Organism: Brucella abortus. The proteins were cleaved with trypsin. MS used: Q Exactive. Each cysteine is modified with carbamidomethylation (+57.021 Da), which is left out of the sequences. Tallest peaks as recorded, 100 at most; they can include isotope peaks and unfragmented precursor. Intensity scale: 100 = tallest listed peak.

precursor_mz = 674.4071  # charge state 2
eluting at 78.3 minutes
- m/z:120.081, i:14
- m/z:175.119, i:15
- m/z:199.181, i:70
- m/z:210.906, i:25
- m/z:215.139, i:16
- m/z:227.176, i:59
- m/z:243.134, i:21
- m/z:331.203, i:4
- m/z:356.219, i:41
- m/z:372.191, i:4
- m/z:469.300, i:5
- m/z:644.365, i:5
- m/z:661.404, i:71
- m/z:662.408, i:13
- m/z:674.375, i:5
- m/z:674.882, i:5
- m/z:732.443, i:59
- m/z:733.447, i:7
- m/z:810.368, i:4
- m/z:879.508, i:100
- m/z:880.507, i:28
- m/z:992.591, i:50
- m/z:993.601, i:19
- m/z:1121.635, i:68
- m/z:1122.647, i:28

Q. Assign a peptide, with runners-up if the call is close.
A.
#1 LLELFAPLYLR (99%)

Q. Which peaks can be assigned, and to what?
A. {"120.081": "F immonium", "175.119": "y1", "199.181": "a2", "215.139": "internal LE-CO", "227.176": "b2", "243.134": "internal LE", "331.203": "y5^2", "356.219": "b3", "469.300": "b4", "661.404": "y5", "662.408": "y5 M+1", "732.443": "y6", "733.447": "y6 M+1", "879.508": "y7", "880.507": "y7 M+1", "992.591": "y8", "993.601": "y8 M+1", "1121.635": "y9", "1122.647": "y9 M+1"}